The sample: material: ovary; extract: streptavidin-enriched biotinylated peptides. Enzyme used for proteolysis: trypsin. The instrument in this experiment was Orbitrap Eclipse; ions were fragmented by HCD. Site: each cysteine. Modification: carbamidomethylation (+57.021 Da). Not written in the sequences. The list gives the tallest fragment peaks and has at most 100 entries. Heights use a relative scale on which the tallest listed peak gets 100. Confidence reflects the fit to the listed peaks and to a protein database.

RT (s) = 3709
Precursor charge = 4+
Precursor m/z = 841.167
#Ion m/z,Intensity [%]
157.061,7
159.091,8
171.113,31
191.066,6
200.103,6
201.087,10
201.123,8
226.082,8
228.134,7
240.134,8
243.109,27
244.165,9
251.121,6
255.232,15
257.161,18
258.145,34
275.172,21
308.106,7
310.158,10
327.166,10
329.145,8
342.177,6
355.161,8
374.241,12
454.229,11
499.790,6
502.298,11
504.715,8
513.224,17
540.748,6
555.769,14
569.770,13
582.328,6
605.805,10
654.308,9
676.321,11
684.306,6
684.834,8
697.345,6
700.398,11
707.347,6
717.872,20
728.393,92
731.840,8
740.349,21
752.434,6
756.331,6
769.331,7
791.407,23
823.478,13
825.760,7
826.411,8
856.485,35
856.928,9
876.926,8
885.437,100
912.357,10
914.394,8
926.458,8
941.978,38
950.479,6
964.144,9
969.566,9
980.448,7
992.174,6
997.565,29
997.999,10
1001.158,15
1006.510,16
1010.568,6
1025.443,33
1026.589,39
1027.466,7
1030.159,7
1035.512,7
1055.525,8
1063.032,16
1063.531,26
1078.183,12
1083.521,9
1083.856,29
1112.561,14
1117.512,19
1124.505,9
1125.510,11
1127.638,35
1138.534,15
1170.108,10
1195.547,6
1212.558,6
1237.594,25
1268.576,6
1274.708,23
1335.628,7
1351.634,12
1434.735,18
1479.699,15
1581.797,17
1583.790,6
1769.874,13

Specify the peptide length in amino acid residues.
29 residues in total.

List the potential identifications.
LGSSQNWDHIVNQIGMFCFTGLKPEQVQK
Assignment confidence: 99%
Other candidates: none close

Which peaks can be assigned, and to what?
{"159.091": "Imm-W", "171.113": "b2", "228.134": "internal QV", "240.134": "b3-H2O", "243.109": "internal QN", "257.161": "y2-H2O", "258.145": "b3", "275.172": "y2", "308.106": "internal FC", "327.166": "b4-H2O", "342.177": "internal VNQ", "355.161": "internal PEQ", "374.241": "y3", "454.229": "internal PEQV", "502.298": "y4", "504.715": "b9-NH3^2", "513.224": "b9^2", "569.770": "b10^2", "676.321": "b12^2", "717.872": "y12^2", "728.393": "y6", "731.840": "b13-NH3^2", "740.349": "b13^2", "756.331": "b7-NH3", "791.407": "y13^2", "856.485": "y7", "856.928": "y14^2", "876.926": "y15-NH3^2", "885.437": "y15^2", "941.978": "y16^2", "969.566": "y8", "1025.443": "b9", "1026.589": "y9", "1035.512": "y26^3", "1063.032": "y18^2", "1063.531": "y18^2 isotope", "1083.521": "y28^3", "1083.856": "y28^3 isotope", "1112.561": "y19^2", "1127.638": "y10", "1138.534": "b10", "1237.594": "b11", "1274.708": "y11", "1351.634": "b12", "1434.735": "y12", "1479.699": "b13", "1581.797": "y13", "1769.874": "y15"}

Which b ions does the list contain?
b2, b3, b9, b10, b11, b12 and b13.

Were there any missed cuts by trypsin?
No missed cleavages.

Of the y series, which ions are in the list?
y2, y3, y4, y6, y7, y8, y9, y10, y11, y12, y13, y14, y15, y16, y18, y19, y26 and y28.